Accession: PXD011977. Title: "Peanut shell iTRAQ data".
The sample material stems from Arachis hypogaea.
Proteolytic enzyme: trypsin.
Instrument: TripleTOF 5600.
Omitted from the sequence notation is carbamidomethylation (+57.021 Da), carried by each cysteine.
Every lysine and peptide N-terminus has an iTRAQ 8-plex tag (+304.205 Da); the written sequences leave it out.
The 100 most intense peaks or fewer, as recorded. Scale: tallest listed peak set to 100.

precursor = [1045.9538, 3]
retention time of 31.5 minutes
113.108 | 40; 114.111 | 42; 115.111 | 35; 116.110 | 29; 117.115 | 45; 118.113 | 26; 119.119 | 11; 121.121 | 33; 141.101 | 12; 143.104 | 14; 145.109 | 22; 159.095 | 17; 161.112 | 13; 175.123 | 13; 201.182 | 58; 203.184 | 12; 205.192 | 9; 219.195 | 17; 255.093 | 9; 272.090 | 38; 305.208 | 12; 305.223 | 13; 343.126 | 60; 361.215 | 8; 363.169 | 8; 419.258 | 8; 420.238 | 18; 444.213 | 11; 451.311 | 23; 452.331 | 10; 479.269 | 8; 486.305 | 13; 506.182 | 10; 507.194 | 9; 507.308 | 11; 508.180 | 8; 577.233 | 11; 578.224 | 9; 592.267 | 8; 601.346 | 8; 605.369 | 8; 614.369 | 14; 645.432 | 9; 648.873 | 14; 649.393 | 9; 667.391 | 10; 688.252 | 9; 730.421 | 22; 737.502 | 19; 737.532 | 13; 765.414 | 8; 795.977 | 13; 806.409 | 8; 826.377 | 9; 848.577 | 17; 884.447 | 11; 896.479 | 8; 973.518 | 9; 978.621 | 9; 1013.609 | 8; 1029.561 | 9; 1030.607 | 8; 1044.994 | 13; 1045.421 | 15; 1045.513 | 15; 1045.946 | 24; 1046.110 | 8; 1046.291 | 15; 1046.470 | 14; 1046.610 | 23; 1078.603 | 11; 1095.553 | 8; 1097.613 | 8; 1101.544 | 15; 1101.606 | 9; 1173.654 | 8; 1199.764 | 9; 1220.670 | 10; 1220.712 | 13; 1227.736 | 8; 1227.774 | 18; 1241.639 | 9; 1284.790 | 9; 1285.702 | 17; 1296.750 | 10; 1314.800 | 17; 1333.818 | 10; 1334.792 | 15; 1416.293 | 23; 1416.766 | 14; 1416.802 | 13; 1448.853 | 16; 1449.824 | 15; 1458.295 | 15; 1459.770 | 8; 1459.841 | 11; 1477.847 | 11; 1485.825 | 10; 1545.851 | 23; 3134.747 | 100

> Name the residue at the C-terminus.
That is lysine (K).

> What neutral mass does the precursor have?
A neutral mass of 3134.840 Da follows from (m/z − 1.00728) × 3.

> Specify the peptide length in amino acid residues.
The peptide has 18 residues.

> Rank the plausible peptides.
- KFETLSYLPDLNEEQLRK	almost certain, 99%

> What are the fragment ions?
113.108 reporter ion, 114.111 reporter ion, 115.111 reporter ion, 116.110 reporter ion, 117.115 reporter ion, 118.113 reporter ion, 119.119 reporter ion, 121.121 reporter ion, 451.311 y1, 507.308 b3++, 605.369 b5-H2O++, 614.369 b5++, 649.393 b6-NH3++, 667.391 y8++, 730.421 b7-H2O++, 737.502 b1, 795.977 b8++, 848.577 y4, 1013.609 b3, 1199.764 a5, 1220.670 y7, 1227.774 b5, 1296.750 b6-H2O, 1314.800 b6, 1459.841 b7-H2O, 1477.847 b7, 1545.851 y10

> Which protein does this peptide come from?
Ribulose bisphosphate carboxylase small subunit, chloroplastic (RBCS, A0A444X9E1), residues 69 to 86.

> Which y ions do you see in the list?
y1, y4, y7, y8 and y10.

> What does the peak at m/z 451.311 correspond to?
The peak at m/z 451.311 belongs to y1, i.e. the last residue (K), charge 1+.